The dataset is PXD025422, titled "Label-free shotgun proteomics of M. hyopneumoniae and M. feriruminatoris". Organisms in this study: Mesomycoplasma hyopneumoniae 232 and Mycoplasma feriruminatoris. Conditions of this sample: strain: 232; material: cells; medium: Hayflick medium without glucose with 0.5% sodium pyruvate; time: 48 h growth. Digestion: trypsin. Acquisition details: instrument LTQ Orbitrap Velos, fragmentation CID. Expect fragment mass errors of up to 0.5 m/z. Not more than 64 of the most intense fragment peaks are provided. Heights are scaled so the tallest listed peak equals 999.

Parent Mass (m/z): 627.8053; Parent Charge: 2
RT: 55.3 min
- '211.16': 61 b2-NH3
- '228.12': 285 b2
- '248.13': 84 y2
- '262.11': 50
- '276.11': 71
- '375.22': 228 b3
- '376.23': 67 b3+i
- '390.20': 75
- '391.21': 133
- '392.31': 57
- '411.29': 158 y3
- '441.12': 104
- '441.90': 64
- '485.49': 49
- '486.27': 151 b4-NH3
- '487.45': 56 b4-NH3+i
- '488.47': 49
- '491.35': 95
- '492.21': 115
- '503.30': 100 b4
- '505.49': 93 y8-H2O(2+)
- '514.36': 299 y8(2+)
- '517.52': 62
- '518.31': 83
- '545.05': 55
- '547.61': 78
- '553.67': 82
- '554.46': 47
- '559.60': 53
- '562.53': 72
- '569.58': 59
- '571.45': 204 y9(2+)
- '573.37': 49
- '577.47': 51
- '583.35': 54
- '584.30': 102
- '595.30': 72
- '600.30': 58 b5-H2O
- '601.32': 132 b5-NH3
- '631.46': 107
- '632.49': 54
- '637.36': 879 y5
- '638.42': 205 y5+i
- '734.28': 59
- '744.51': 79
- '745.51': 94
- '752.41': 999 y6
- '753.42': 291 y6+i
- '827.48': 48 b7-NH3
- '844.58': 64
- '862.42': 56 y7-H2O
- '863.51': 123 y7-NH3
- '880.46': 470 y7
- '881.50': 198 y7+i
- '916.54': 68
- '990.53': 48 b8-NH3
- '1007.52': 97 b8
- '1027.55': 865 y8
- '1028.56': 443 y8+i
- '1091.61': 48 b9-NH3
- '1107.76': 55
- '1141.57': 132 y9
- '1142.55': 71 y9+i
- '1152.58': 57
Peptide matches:
- INFQDPEYTK, probability 99%
Mods: none
Formula: C57H83N13O19
Calculated monoisotopic mass: 1253.5928 Da
Share of listed intensity explained: 74%
Backbone bonds with an ion: 7 of 9
Protein match: Protein p97 cilium adhesin (P97, Q601L9)
Observed mass: 1253.596 Da